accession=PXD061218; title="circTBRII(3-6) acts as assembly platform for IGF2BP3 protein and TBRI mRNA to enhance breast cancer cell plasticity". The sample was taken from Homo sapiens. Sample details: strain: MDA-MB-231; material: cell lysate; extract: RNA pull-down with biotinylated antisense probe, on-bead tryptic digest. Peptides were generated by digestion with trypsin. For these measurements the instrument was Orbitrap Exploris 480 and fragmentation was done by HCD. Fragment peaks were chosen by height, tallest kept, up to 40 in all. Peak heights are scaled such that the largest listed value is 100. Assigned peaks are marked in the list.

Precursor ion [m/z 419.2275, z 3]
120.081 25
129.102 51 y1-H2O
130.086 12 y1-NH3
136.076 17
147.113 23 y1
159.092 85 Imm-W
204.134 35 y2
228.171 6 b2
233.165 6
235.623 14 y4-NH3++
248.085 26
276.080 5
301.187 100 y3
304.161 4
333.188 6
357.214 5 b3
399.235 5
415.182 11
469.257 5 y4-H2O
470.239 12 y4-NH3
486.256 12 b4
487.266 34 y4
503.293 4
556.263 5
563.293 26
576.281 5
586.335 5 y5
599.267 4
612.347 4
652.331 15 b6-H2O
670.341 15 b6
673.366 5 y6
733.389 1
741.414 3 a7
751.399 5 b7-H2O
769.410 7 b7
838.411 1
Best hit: VKEEPSVWPGK
ID confidence: secure, 98%
Other contenders: none close
Modified residues: none | Monoisotopic mass: 1254.6608 Da | Error: -0.1 ppm | Source protein: F-box DNA helicase 1 (FBH1, Q8NFZ0) | Protein positions: 426-436 | Protein's organism: Homo sapiens | Measured neutral mass: 1254.661 Da | Order not shown by the fragments: V1-K2